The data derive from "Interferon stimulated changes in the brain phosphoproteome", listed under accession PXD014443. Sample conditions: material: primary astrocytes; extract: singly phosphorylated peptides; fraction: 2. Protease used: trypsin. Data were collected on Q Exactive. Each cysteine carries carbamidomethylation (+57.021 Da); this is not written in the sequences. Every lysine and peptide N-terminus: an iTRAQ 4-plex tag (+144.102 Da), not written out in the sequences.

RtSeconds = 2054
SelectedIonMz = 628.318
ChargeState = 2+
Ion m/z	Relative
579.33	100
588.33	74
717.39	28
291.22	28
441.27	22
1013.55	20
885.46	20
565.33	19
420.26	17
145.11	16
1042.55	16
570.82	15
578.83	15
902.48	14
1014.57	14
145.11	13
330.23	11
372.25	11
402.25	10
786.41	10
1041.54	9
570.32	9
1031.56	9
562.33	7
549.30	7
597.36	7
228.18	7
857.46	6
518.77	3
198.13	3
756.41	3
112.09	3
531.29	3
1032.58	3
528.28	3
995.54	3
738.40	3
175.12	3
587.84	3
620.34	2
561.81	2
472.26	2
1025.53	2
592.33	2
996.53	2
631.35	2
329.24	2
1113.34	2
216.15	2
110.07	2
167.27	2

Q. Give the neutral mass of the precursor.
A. Neutral mass: 1254.621 Da; formula: (m/z − 1.00728) × 2.

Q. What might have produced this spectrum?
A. ARS[+79.9663]PAEEK (prob. 99%)

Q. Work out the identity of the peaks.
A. 579.33 parent-H3PO4++; 717.39 y(5); 291.22 y(1); 441.27 b(3)-H3PO4; 420.26 y(2); 145.11 tag ion; 372.25 b(2); 402.25 y(2)-H2O; 786.41 y(6)-H3PO4; 549.30 y(3); 112.09 imm. R-NH3; 531.29 y(3)-H2O; 738.40 b(6)-H3PO4; 620.34 y(4); 216.15 b(1)

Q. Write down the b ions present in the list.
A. b1 and b2.